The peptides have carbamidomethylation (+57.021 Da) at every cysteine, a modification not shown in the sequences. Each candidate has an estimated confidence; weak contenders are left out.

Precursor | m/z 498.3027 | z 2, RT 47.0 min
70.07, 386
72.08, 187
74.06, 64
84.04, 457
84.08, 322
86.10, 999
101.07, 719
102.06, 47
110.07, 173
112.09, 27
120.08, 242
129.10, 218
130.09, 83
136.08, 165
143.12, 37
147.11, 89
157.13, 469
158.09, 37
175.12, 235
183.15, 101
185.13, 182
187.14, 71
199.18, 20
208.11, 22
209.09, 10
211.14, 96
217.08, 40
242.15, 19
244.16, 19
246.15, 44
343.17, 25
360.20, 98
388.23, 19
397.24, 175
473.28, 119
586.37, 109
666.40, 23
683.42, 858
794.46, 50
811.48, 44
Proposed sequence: ALQPLLNAR
Match probability: 0.99
Chemical formula: C44H78N14O12
Theoretical neutral mass: 994.5924 Da
Precursor mass error: -1.5 ppm
Intensity explained: 72%
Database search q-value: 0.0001
Stretches of unproven order: A1-L2
Peak assignments:
* 70.07 = imm P
* 84.04 = imm Q-NH3
* 86.10 = imm L/I
* 101.07 = imm Q
* 112.09 = imm R-NH3
* 157.13 = a2
* 158.09 = y1-NH3
* 175.12 = y1
* 183.15 = int PL-CO
* 185.13 = b2
* 211.14 = int PL
* 242.15 = int LQ
* 246.15 = y2
* 343.17 = y3-NH3
* 360.20 = y3
* 473.28 = y4
* 586.37 = y5
* 666.40 = y6-NH3
* 683.42 = y6
* 794.46 = y7-NH3
* 811.48 = y7

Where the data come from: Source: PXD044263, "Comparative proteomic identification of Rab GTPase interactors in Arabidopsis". Origin (species): Arabidopsis thaliana. The study sought candidate interactors of post-Golgi Rab GTPases in Arabidopsis roots. GFP-tagged RAB-A5c, RAB-A2a and RAB-G3f were pulled down with anti-GFP beads from crosslinked microsomes, with untagged wild-type Col-0 plants as control, about three replicates per line. Interactor lists were ranked by comparing the proteomes. Sample conditions: strain: Col-0; material: roots; treatment: naphthyl acetic acid; dose: 5 µM; time: 3 days after treatment (17 days growth); medium: 0.3x Murashige and Skoog, 1% sucrose, liquid; extract: anti-GFP co-immunoprecipitation of crosslinked microsomes. Proteins were proteolysed with trypsin. Analysis was carried out on Q Exactive.